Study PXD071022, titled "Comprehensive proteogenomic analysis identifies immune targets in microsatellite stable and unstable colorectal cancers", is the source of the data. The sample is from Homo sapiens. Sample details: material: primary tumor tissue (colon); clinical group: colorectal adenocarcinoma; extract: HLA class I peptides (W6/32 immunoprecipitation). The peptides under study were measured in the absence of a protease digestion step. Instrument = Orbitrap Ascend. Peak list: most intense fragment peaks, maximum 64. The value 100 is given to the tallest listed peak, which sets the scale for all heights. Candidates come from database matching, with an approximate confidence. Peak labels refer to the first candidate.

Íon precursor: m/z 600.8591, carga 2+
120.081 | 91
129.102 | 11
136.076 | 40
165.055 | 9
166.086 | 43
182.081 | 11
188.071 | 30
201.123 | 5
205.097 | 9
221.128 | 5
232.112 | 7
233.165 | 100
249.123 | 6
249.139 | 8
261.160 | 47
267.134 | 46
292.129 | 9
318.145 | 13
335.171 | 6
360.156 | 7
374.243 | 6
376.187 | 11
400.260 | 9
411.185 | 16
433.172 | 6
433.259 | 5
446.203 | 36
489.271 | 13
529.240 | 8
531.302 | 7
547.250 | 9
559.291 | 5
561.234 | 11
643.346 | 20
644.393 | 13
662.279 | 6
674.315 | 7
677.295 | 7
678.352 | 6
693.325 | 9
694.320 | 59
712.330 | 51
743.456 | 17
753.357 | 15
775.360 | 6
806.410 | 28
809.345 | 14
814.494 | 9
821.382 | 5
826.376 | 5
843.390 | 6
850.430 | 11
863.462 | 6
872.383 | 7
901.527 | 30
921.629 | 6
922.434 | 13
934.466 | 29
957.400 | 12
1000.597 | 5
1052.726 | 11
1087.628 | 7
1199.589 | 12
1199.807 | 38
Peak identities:
205.097 → y1
531.302 → y4
644.393 → y5
743.456 → y6
814.494 → y7
901.527 → y8
1000.597 → y9
1087.628 → y10
201.123 → b2
Peptide: ISVSAVIVRAW
ID confidence: strong
Alternatives: none
Modified residues: none | Mass error: +0.8 ppm | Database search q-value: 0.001 | Protein match: Protein sel-1 homolog 3 (SEL1L3, Q68CR1) | Species: Homo sapiens | Neutral mass: 1199.704 Da